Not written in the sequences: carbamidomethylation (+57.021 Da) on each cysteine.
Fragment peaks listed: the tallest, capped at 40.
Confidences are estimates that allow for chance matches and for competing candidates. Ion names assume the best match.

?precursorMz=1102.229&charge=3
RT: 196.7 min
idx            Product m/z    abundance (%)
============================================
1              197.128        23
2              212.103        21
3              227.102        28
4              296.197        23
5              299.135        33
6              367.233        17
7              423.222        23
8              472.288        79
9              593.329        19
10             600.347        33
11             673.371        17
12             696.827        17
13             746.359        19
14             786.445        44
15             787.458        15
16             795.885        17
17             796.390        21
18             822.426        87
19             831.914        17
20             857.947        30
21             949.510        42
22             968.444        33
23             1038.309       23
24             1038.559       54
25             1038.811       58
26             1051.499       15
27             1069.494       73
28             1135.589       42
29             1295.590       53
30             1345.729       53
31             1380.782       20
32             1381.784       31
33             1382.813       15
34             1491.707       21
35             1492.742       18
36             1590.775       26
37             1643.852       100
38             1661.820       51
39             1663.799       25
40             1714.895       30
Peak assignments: 1643.852 is y(14), 822.426 is y(14)++, 472.288 is y(4), 1069.494 is b(9), 1295.590 is b(11), 1345.729 is y(11), 1661.820 is b(15), 786.445 is y(7), 1135.589 is y(9), 949.510 is y(8), 968.444 is b(8), 299.135 is PNS internal, 600.347 is y(5), 1714.895 is y(15), 857.947 is y(15)++, 227.102 is PE internal, 1590.775 is b(14), 296.197 is PVV internal, 423.222 is PEPV internal, 197.128 is PV internal, 796.390 is b(14)++ iso1, 212.103 is PN internal, 1491.707 is b(13), 746.359 is b(13)++, 593.329 is PEPVVA internal, 367.233 is PVVA internal, 673.371 is y(11)++, 696.827 is b(12)++, 795.885 is b(14)++, 1051.499 is b(9)-H2O
Suggested sequence: GRN(deam)DTFYLTPEPVVAPNSPIWYSVQPISR
Match confidence: 90%
PTMs: deamidation on N3
Intensity explained: 80%
Organism: Homo sapiens
Observed mass: 3303.665 Da
Stretches of unproven order: G1-L8, P10-E11, P16-S18, P19-I20, S23-V24, P26-R29

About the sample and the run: In terms of species, the sample is from Homo sapiens. Sample conditions: material: prostate tissue (FFPE radical prostatectomy); extract: whole cell protein extract, SAX fractionated; method: Super-SILAC spike-in reference, Q Exactive. The enzyme used for digestion was trypsin. Fragmentation by HCD.